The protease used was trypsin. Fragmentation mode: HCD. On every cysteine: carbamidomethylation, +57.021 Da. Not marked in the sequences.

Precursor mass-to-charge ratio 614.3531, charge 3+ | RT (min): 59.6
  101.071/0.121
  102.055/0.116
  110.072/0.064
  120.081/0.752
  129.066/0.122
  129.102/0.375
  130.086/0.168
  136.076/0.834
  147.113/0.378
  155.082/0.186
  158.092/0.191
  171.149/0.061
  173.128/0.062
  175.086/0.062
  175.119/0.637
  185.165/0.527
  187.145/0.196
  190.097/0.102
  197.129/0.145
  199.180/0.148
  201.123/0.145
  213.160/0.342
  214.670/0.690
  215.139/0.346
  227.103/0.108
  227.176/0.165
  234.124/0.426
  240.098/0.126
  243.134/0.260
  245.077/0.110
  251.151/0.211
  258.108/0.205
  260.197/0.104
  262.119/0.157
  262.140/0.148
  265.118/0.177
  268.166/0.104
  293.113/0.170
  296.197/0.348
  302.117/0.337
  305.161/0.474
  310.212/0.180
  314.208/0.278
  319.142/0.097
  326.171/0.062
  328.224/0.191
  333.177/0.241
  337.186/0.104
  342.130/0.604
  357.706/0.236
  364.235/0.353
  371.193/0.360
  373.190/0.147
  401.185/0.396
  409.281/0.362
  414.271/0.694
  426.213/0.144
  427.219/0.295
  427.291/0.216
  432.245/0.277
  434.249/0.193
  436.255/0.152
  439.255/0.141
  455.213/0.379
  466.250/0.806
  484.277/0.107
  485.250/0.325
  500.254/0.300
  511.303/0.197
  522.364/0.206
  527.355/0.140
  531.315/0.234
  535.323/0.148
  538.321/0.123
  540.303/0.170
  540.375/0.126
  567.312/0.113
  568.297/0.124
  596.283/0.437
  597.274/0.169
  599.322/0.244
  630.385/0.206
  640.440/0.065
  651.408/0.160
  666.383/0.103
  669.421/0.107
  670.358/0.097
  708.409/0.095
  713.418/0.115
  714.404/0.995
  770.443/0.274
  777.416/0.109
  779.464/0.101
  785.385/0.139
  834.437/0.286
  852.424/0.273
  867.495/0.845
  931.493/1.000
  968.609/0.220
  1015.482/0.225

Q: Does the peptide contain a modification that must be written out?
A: Yes, the peptide bears oxidation on M11.

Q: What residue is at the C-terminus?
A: Lysine, symbol K.

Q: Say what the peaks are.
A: 147.113 -> y1 +K; 262.140 -> y2 +D; 333.177 -> y3 +A; 432.245 -> y4 +V; 531.315 -> y5 +V; 630.385 -> y6 +V; 777.416 -> y7 +M[Oxidation]; 834.437 -> y8 +G; 931.493 -> y9 +P; 466.250 -> y9++; 213.160 -> b2 +VL; 314.208 -> b3 +T; 427.291 -> b4 +I; 540.375 -> b5 +L; 669.421 -> b6 +E; 129.102 -> y1-H2O; 130.086 -> y1-NH3; 713.418 -> y7-CH4SO; 770.443 -> y8-CH4SO; 867.495 -> y9-CH4SO; 434.249 -> y9-CH4SO++; 296.197 -> b3-H2O; 409.281 -> b4-H2O; 522.364 -> b5-H2O; 651.408 -> b6-H2O; 779.464 -> b7-H2O; 185.165 -> a2; 268.166 -> internal IPG; 302.117 -> internal PGM[Oxidation]; 310.212 -> internal LTI-H2O; 328.224 -> internal LTI; 371.193 -> internal LEQ; 401.185 -> internal PGM[Oxidation]V; 484.277 -> internal ILEQ; 500.254 -> internal PGM[Oxidation]VV; 599.322 -> internal PGM[Oxidation]VVV; 101.071 -> immonium Q; 102.055 -> immonium E

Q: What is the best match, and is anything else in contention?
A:
- VLTILEQIPGM[Oxidation]VVVADK: confident, 99%

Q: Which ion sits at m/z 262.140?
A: m/z 262.140 is due to y2, that is, the last 2 residues (DK), charge 1+.

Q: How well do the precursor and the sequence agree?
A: The calculated m/z equals 614.3533; accordingly, the error equals -0.3 ppm.